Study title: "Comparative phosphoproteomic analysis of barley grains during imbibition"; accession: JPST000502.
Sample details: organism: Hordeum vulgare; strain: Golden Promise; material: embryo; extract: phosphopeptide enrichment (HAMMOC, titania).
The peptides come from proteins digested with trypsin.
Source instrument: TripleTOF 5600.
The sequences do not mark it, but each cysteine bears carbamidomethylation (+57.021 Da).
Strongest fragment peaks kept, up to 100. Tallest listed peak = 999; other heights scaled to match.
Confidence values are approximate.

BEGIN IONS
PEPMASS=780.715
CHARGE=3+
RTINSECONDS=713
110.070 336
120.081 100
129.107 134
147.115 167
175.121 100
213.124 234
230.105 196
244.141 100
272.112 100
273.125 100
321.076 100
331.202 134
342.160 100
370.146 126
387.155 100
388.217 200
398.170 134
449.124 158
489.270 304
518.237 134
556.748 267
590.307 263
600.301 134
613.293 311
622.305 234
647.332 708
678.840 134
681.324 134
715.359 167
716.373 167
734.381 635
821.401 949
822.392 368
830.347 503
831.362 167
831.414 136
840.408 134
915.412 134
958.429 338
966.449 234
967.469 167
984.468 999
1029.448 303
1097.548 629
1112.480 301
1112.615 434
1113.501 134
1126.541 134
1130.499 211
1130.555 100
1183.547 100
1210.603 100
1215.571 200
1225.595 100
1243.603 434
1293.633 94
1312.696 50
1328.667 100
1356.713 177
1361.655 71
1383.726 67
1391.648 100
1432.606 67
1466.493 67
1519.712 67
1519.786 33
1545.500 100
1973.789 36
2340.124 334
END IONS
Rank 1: DRVTQDDQATLLYSSGTTGPSK, very strong
Chemical formula: C97H158N28O39 | Calculated mass: 2339.1241 Da | Share of listed intensity explained: 61% | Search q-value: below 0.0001 | Neutral mass: 2339.123 Da | Order taken from the database: D1-Q5, P20-S21
Explained peaks: 147.115 -> y1; 331.202 -> y3; 388.217 -> y4; 489.270 -> y5; 590.307 -> y6; 647.332 -> y7; 734.381 -> y8; 821.401 -> y9; 984.468 -> y10; 1097.548 -> y11; 600.301 -> b5; 830.347 -> b7; 958.429 -> b8; 1029.448 -> b9; 1130.499 -> b10; 1243.603 -> b11; 622.305 -> b11++; 678.840 -> b12++; 1519.712 -> b13; 966.449 -> y10-H2O; 1112.480 -> b10-H2O; 1113.501 -> b10-NH3; 556.748 -> b10-H2O++; 1225.595 -> b11-H2O; 613.293 -> b11-H2O++; 244.141 -> a2; 2340.124 -> p